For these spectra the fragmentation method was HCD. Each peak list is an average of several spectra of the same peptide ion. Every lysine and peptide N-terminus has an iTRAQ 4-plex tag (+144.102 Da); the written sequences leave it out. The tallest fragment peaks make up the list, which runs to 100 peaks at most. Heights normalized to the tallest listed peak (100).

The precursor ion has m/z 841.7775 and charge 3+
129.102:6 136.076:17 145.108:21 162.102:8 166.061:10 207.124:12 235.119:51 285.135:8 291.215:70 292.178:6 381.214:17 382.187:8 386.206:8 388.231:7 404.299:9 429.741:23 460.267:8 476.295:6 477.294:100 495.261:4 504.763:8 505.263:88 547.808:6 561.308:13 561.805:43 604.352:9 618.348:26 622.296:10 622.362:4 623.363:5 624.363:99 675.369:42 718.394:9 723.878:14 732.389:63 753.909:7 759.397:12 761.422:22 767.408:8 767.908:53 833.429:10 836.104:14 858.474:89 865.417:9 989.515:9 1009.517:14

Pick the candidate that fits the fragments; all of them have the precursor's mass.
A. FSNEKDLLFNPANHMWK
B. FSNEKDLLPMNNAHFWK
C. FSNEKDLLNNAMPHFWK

FSNEKDLLNNAMPHFWK, choice C.

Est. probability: 0.99
Peak labels: 477.294 is y2, 624.363 is y3, 858.474 is y5, 505.263 is b6^2, 291.215 is y1, 732.389 is b10^2, 767.908 is b11^2, 235.119 is internal PH, 561.805 is b7^2, 675.369 is b9^2, 618.348 is b8^2, 429.741 is y5^2, 761.422 is y4, 145.108 is intact tag, 381.214 is y4^2, 836.104 is precursor-NH3^3, 723.878 is b10-NH3^2, 1009.517 is b6, 207.124 is internal PH-CO, 759.397 is b11-NH3^2, 833.429 is b12^2, 622.296 is b4, 989.515 is y6, 285.135 is internal HF, 382.187 is internal PHF, 460.267 is y2-NH3, 388.231 is internal KD, 292.178 is b1, 495.261 is y6^2